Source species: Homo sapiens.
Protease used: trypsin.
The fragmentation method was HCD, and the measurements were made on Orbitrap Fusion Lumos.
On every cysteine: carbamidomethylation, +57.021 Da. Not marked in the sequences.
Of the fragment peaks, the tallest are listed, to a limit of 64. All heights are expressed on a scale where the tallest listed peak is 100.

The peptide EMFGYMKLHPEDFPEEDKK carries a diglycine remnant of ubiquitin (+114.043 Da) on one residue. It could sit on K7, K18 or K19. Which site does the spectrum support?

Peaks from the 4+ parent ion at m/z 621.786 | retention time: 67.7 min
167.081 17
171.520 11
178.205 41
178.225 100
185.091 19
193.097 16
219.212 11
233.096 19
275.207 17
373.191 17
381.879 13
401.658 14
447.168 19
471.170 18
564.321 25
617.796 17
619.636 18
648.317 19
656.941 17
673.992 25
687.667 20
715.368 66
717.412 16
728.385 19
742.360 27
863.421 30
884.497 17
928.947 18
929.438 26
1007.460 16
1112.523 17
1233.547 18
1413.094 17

The site of modification is K7; the peptide is EMFGYMK[+114.0429]LHPEDFPEEDKK. Take y2 at 275.207, y5 at 648.317 and y12 2+ at 742.360: this evidence fits K7 and not K18. Modification at K7 explains y2 at 275.207, y5 at 648.317 and y12 2+ at 742.360; modification at K19 does not.

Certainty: confident
Peak labels:
a2 233.096
y2 275.207
y6 2+ 373.191
b4-H2O 447.168
int(PEED) 471.170
y14 3+ 619.636
y5 648.317
y15 3+ 673.992
y12 2+ 742.360
y13 2+ 863.421
y14 2+ 928.947
y8 1007.460
y17 2+ 1112.523
y10 1233.547